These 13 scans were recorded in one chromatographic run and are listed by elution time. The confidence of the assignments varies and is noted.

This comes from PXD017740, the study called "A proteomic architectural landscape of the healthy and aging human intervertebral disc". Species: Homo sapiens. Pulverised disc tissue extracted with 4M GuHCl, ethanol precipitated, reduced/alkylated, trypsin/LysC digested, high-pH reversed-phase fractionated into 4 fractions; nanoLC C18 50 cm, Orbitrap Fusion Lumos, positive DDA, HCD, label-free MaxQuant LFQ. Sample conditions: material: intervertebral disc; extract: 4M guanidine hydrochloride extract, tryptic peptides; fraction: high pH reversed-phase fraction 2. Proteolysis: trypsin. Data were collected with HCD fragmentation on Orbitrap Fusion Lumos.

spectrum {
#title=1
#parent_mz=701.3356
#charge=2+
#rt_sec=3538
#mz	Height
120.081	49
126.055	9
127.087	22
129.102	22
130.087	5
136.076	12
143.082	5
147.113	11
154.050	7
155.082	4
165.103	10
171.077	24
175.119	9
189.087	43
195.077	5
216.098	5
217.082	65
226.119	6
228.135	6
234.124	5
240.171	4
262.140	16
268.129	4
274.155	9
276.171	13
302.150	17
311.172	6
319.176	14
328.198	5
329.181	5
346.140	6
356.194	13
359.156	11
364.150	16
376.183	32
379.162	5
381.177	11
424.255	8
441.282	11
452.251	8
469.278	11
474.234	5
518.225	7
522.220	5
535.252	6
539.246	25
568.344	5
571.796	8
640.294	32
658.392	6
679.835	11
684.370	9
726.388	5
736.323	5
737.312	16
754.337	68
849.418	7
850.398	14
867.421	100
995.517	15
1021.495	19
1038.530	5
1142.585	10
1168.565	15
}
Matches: {"SEFK[Carbamyl]LNTYNDK": "90%"}
Modifications: carbamylation on K4 | Precursor neutral mass: 1400.657 Da | Stretches of unproven order: S1-E2
Explained peaks:
120.081	F immonium
129.102	y1-H2O
130.087	y1-NH3
136.076	Y immonium
147.113	y1
189.087	a2
216.098	NT internal
217.082	b2
228.135	LN internal
262.140	y2
311.172	LNT-H2O internal
319.176	FK[Carbamyl] internal
329.181	LNT internal
346.140	b3-H2O
359.156	y3-NH3
364.150	b3
376.183	y3
379.162	NTY internal
518.225	b4-NH3
522.220	y4-NH3
535.252	b4
539.246	y4
640.294	y5
736.323	y6-H2O
737.312	y6-NH3
754.337	y6
849.418	y7-H2O
850.398	y7-NH3
867.421	y7
1021.495	y8-NH3
1038.530	y8
1168.565	y9-NH3

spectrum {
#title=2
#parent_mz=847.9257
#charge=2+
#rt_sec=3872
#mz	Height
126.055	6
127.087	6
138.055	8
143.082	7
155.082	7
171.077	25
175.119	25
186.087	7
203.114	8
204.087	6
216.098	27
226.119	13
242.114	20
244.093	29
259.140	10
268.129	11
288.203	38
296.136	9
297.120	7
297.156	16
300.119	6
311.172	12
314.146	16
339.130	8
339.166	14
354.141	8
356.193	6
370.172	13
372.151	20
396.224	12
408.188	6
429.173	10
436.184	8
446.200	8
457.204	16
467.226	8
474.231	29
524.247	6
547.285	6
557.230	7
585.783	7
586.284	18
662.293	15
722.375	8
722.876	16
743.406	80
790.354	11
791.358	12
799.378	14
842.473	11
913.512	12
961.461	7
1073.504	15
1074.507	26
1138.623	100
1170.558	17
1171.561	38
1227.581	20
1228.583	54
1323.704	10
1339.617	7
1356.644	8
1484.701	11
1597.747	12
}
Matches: {"[Carbamidomethyl]-DAQGQPQAVPVSGDLR": "70%"}
Precursor neutral mass: 1693.837 Da
Explained peaks:
175.119	y1
216.098	a2
244.093	b2
288.203	y2
297.156	PQA internal
314.146	QGQ internal
354.141	b3-H2O
372.151	b3
396.224	PQAV internal
429.173	b4
547.285	y5
557.230	b5
743.406	y7
842.473	y8
913.512	y9
1138.623	y11
1323.704	y13

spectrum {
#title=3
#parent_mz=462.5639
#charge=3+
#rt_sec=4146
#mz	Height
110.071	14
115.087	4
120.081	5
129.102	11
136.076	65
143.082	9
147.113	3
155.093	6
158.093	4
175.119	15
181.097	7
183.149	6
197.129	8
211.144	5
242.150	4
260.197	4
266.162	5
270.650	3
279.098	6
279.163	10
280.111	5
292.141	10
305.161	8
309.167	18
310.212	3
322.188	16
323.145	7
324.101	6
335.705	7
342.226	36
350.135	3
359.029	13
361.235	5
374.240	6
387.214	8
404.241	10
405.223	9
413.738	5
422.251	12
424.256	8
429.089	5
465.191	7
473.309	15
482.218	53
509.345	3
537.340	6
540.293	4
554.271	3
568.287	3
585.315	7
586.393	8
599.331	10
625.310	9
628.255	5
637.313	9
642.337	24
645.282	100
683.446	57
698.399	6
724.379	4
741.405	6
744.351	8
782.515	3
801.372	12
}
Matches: {"HK[Carbamyl]LYGVYC[Carbamidomethyl]FR": "85%", "[Carbamyl]-HKLYGVYC[Carbamidomethyl]FR": "5%"}
Modifications: carbamylation on K2 and carbamidomethylation on C8 | Precursor neutral mass: 1384.670 Da | Stretches of unproven order: H1-K2
Explained peaks under the best match:
110.071	H immonium
120.081	F immonium
136.076	Y immonium
158.093	y1-NH3
175.119	y1
292.141	b2-NH3
305.161	y2-NH3
309.167	b2
322.188	y2
323.145	y4^2
324.101	YC[Carbamidomethyl] internal
404.241	b3-H2O
405.223	b3-NH3
422.251	b3
465.191	y3-NH3
482.218	y3
568.287	b4-NH3
585.315	b4
625.310	b5-NH3
628.255	y4-NH3
642.337	b5
645.282	y4
724.379	b6-NH3
741.405	b6
744.351	y5
801.372	y6

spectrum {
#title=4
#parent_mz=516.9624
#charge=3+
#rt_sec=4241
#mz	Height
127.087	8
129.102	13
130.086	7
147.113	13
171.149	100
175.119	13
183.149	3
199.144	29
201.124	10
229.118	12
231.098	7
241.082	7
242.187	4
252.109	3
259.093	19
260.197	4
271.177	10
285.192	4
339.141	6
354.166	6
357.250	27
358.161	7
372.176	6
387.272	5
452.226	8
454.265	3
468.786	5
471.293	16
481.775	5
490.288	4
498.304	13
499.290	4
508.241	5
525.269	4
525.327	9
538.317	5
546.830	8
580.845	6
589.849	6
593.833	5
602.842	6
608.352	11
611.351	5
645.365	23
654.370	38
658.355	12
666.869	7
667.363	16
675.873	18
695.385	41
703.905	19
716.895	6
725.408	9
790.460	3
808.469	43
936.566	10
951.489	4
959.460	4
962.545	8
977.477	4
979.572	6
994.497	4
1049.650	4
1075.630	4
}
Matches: {"VVEELK[Carbamyl]LSHNPLK": "85%"}
Modifications: carbamylation on K6 | Precursor neutral mass: 1547.865 Da | Stretches of unproven order: none
Explained peaks:
129.102	y1-H2O
130.086	y1-NH3
147.113	y1
171.149	a2
199.144	b2
201.124	LS internal
229.118	VE internal
231.098	EE-CO internal
241.082	EE-H2O internal
242.187	y2-H2O
252.109	HN internal
259.093	EE internal
260.197	y2
285.192	LK[Carbamyl] internal
339.141	SHN internal
354.166	EEL-H2O internal
357.250	y3
358.161	VEE internal
372.176	EEL internal
452.226	LSHN internal
454.265	y4-NH3
471.293	y4
481.775	y8-NH3^2
490.288	y8^2
538.317	y9-NH3^2
546.830	y9^2
602.842	y10-NH3^2
608.352	y5
611.351	y10^2
666.869	y11-H2O^2
667.363	y11-NH3^2
675.873	y11^2
695.385	y6
716.895	y12-NH3^2
725.408	y12^2
790.460	y7-H2O
808.469	y7
962.545	y8-NH3
979.572	y8
1075.630	y9-NH3

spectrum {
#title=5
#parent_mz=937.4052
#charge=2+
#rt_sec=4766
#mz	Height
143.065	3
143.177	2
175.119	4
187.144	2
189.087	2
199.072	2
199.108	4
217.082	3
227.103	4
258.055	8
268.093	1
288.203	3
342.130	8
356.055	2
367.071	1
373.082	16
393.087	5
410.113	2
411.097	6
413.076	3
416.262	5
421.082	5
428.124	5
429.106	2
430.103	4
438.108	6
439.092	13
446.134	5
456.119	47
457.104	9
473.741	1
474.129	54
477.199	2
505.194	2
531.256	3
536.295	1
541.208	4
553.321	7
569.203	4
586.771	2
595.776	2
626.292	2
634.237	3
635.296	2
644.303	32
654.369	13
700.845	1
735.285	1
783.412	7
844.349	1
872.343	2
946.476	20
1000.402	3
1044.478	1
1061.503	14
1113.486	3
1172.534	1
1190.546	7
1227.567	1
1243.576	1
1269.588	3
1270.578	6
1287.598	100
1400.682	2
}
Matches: {"C[Carbamidomethyl]N[Ammonia-loss]DTIPEDYETHQLR": "75%"}
Precursor neutral mass: 1872.796 Da
Explained peaks:
175.119	y1
189.087	DT-CO internal
199.072	DT-H2O internal
199.108	PE-CO internal
217.082	DT internal
227.103	PE internal
258.055	b2
288.203	y2
342.130	PED internal
356.055	b3-NH3
373.082	b3
416.262	y3
446.134	a4
456.119	b4-H2O
457.104	b4-NH3
473.741	y7^2
474.129	b4
505.194	PEDY internal
531.256	y8^2
536.295	y4-NH3
553.321	y4
569.203	b5-H2O
586.771	y9-H2O^2
595.776	y9^2
634.237	PEDYE internal
635.296	y10-H2O^2
644.303	y10^2
654.369	y5
700.845	y11^2
735.285	PEDYET internal
783.412	y6
946.476	y7
1044.478	y8-NH3
1061.503	y8
1172.534	y9-H2O
1190.546	y9
1269.588	y10-H2O
1270.578	y10-NH3
1287.598	y10
1400.682	y11

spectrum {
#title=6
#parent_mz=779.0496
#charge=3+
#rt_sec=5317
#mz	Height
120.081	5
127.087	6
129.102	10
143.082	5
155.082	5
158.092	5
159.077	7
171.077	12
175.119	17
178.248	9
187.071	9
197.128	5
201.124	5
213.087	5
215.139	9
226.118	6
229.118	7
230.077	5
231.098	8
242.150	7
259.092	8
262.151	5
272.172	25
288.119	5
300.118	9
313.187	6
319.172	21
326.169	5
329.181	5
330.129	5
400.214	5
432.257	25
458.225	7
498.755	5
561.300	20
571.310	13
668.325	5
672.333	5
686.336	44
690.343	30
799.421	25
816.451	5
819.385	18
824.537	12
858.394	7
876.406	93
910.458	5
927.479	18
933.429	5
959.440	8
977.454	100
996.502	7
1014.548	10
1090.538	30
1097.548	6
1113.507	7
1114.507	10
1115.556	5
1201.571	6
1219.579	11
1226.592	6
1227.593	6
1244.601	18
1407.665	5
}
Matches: {"KAEELDLQSTEITGEEELGSR picked at isotope +1": "99%"}
Modifications: none | Precursor neutral mass: 2334.127 Da (M+1 peak) | Stretches of unproven order: K1-E3, S9-T10
Explained peaks:
158.092	y1-NH3
159.077	TG internal
175.119	y1
187.071	GE internal
197.128	IT-H2O internal
201.124	LD-CO internal
213.087	TE-H2O internal
215.139	IT internal
229.118	LD internal
231.098	TE internal
242.150	LQ internal
259.092	EE internal
262.151	y2
288.119	TGE internal
319.172	y3
329.181	b3
330.129	AEE internal
400.214	b7^2
432.257	y4
458.225	b4
498.755	b9-H2O^2
561.300	y5
571.310	b5
668.325	b6-H2O
672.333	y6-H2O
686.336	b6
690.343	y6
799.421	b7
819.385	y7
858.394	y8-H2O
876.406	y8
910.458	b8-NH3
927.479	b8
959.440	y9-H2O
977.454	y9
996.502	b9-H2O
1090.538	y10
1097.548	b10-H2O
1115.556	b10
1201.571	y11-H2O
1219.579	y11
1226.592	b11-H2O
1227.593	b11-H2O 13C
1244.601	b11
1407.665	y13

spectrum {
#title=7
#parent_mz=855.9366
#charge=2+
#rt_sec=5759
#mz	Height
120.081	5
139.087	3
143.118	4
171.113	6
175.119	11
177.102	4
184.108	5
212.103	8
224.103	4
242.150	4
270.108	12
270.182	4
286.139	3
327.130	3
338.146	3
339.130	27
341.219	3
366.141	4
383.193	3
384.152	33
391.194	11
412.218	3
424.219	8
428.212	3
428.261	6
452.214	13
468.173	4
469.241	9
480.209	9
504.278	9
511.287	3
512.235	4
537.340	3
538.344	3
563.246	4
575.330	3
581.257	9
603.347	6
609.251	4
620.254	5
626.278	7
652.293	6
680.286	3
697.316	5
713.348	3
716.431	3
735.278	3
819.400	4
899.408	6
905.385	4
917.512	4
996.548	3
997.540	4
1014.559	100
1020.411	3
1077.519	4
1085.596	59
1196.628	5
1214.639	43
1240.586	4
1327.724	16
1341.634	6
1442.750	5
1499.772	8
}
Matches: {"[Carbamidomethyl]-GPGDLEAPSNLVISER": "50%"}
Precursor neutral mass: 1709.859 Da
Explained peaks:
175.119	y1
184.108	a2
212.103	b2
270.108	PGD internal
286.139	GDL internal
366.141	b4-H2O
383.193	PGDL internal
384.152	b4
391.194	y3
412.218	PSNL internal
504.278	y4
511.287	PSNLV internal
512.235	PGDLE internal
603.347	y5
626.278	b6
697.316	b7
716.431	y6
917.512	y8
996.548	y9-H2O
997.540	y9-NH3
1014.559	y9
1085.596	y10
1196.628	y11-H2O
1214.639	y11
1327.724	y12
1442.750	y13
1499.772	y14

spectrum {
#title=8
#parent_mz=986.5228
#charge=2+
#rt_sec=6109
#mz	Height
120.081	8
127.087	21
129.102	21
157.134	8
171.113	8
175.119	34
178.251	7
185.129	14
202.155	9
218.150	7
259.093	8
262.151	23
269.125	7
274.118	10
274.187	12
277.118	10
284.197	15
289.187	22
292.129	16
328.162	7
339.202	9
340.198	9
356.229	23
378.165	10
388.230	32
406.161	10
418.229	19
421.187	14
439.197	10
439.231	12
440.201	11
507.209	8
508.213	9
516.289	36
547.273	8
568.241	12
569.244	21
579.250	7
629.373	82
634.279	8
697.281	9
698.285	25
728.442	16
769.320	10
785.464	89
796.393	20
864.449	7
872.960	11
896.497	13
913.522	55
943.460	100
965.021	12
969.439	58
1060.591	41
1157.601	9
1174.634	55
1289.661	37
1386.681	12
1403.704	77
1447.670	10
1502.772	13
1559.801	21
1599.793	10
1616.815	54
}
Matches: {"IAK[Carbamyl]GGVNDNFQGVLQNVR": "90%"}
Modifications: carbamylation on K3 | Precursor neutral mass: 1971.031 Da | Stretches of unproven order: I1-A2
Explained peaks:
120.081	F immonium
157.134	a2
175.119	y1
185.129	b2
274.187	y2
328.162	GGVN internal
339.202	b3-NH3
356.229	b3
388.230	y3
516.289	y4
629.373	y5
728.442	y6
785.464	y7
896.497	y8-NH3
913.522	y8
1060.591	y9
1157.601	y10-NH3
1174.634	y10
1289.661	y11
1386.681	y12-NH3
1403.704	y12
1502.772	y13
1559.801	y14
1599.793	y15-NH3
1616.815	y15

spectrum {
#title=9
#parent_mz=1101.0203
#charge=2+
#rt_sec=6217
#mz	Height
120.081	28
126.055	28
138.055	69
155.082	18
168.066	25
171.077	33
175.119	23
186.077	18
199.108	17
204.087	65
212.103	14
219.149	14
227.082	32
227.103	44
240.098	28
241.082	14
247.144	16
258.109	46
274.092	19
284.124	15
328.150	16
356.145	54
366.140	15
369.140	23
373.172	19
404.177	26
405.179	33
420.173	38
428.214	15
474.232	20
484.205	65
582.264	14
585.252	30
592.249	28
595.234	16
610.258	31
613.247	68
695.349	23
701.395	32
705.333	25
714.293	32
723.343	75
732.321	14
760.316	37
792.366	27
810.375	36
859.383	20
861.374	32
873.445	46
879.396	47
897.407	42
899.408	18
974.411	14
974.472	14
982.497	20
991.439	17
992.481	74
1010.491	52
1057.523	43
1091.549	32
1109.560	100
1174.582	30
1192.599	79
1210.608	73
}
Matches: {"EQQSHLSSIVTPEEQEFVN": "90%"}
Modifications: none | Precursor neutral mass: 2200.026 Da | Stretches of unproven order: E1-Q2, Q3-H5, P12-N19
Explained peaks:
120.081	F immonium
199.108	TP internal
219.149	FV-CO internal
227.103	PE internal
240.098	b2-H2O
241.082	b2-NH3
247.144	FV internal
258.109	b2
328.150	TPE internal
356.145	PEE internal
369.140	b3-NH3
405.179	QEF internal
484.205	PEEQ internal
582.264	a5
592.249	b5-H2O
610.258	b5
613.247	PEEQE internal
695.349	a6
705.333	b6-H2O
723.343	b6
760.316	PEEQEF internal
792.366	b7-H2O
810.375	b7
879.396	b8-H2O
897.407	b8
974.411	y8-NH3
982.497	a9
991.439	y8
992.481	b9-H2O
1010.491	b9
1091.549	b10-H2O
1109.560	b10
1192.599	b11-H2O
1210.608	b11

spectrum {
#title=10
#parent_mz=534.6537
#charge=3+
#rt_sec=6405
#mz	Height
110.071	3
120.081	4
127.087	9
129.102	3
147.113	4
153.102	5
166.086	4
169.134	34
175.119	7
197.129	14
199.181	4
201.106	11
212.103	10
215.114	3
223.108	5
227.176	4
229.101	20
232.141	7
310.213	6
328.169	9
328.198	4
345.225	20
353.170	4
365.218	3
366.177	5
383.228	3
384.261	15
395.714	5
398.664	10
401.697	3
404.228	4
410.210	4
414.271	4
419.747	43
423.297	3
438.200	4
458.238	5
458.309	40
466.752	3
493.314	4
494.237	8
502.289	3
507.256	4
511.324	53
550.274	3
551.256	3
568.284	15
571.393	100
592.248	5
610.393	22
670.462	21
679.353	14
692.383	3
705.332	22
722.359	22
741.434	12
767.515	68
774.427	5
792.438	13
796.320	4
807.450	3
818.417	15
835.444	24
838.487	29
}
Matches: {"IDHQGK[Carbamyl]LPVLLLGR": "90%"}
Modifications: carbamylation on K6 | Precursor neutral mass: 1600.939 Da | Stretches of unproven order: I1-H3
Explained peaks:
110.071	H immonium
169.134	PV-CO internal
175.119	y1
197.129	PV internal
199.181	LL-CO internal
215.114	y2-NH3
227.176	LL internal
232.141	y2
310.213	LPV internal
328.198	y3-NH3
345.225	y3
353.170	b6-NH3^2
366.177	b3
384.261	y7^2
423.297	LPVL internal
458.238	b8-NH3^2
458.309	y4
466.752	b8^2
494.237	b4
551.256	b5
571.393	y5
670.462	y6
705.332	b6-NH3
722.359	b6
767.515	y7
807.450	a7
818.417	b7-NH3
835.444	b7

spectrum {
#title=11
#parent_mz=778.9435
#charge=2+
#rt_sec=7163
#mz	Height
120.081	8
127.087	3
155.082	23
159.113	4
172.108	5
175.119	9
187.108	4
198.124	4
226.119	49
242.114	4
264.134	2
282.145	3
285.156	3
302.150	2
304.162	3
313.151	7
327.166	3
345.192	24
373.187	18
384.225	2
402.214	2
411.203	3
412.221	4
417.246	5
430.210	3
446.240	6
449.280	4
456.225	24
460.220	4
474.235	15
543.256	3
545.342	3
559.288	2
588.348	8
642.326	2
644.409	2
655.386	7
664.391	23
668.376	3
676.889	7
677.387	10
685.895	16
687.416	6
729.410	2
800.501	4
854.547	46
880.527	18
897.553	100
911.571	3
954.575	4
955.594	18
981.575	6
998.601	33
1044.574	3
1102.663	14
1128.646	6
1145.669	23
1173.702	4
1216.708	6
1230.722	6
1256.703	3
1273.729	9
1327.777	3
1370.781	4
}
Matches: {"VSPGAFTPLVK[Carbamyl]LER": "90%"}
Modifications: carbamylation on K11 | Precursor neutral mass: 1555.872 Da | Stretches of unproven order: none
Explained peaks:
120.081	F immonium
127.087	PG-CO internal
155.082	PG internal
159.113	a2
175.119	y1
187.108	b2
226.119	PGA internal
242.114	SPG internal
304.162	y2
313.151	SPGA internal
373.187	PGAF internal
384.225	a5
412.221	b5
417.246	y3
449.280	y7^2
474.235	PGAFT internal
559.288	b6
588.348	y4
642.326	b7-H2O
676.889	y12-H2O^2
677.387	y12-NH3^2
685.895	y12^2
687.416	y5
729.410	y13^2
800.501	y6
880.527	y7-NH3
897.553	y7
981.575	y8-NH3
998.601	y8
1128.646	y9-NH3
1145.669	y9
1216.708	y10
1256.703	y11-NH3
1273.729	y11
1370.781	y12

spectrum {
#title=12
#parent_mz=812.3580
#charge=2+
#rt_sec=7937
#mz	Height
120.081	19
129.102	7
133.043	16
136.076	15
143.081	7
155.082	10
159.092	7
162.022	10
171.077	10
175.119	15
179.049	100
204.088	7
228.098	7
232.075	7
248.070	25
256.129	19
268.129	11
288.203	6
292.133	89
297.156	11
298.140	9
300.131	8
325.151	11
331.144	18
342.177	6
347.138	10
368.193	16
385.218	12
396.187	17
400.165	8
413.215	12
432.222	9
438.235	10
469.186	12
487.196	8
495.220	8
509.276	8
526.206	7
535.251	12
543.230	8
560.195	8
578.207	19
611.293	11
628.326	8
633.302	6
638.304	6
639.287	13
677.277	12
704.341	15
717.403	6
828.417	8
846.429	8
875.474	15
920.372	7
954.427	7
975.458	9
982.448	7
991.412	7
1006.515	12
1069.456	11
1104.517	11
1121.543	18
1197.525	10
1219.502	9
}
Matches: {"SC[Carbamidomethyl]VC[Carbamidomethyl]AVGWAGNGILC[Carbamidomethyl]": "99%"}
Modifications: carbamidomethylation on C2, carbamidomethylation on C4 and carbamidomethylation on C15 | Precursor neutral mass: 1622.701 Da | Stretches of unproven order: S1-C2, C4-A5, G7-W8, G10-G12
Explained peaks:
133.043	C(cam) immonium
159.092	W immonium
179.049	y1
248.070	b2
292.133	y2
300.131	AGNG internal
331.144	VC[Carbamidomethyl]A internal
342.177	GNGI internal
347.138	b3
560.195	b5-H2O
578.207	b5
633.302	y6
677.277	b6
704.341	y7
920.372	b8
991.412	b9
1219.502	b12

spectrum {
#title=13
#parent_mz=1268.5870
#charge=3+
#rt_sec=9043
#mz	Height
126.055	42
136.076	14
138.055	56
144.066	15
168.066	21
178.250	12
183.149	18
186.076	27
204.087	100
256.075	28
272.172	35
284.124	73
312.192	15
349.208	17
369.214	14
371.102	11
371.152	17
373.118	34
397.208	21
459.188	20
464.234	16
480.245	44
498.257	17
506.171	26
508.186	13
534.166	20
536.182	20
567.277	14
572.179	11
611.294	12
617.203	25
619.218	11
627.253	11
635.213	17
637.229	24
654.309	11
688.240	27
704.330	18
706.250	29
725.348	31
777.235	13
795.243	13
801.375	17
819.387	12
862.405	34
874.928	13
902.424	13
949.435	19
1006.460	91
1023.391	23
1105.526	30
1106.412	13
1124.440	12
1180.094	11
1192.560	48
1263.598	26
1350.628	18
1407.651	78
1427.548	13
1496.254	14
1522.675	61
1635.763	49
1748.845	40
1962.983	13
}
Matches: {"C[Carbamidomethyl]PDYTC[Carbamidomethyl]P[Oxidation]ITFSSPADITILLDGSASVGSHNFDTTK": "55%", "C[Carbamidomethyl]P[Oxidation]DYTC[Carbamidomethyl]PITFSSPADITILLDGSASVGSHNFDTTK": "15%"}
Precursor neutral mass: 3802.739 Da
Explained peaks under the best match:
136.076	Y immonium
284.124	PAD internal
349.208	y3
373.118	b3
397.208	PADI internal
464.234	y4
498.257	PADIT internal
508.186	a4
536.182	b4
619.218	b5-H2O
637.229	b5
704.330	y14^2
725.348	y6
862.405	y7
874.928	y17^2
949.435	y8
1006.460	y9
1023.391	b8
1105.526	y10
1124.440	b9
1180.094	y23^2
1192.560	y11
1263.598	y12
1350.628	y13
1407.651	y14
1522.675	y15
1635.763	y16
1748.845	y17
1962.983	y19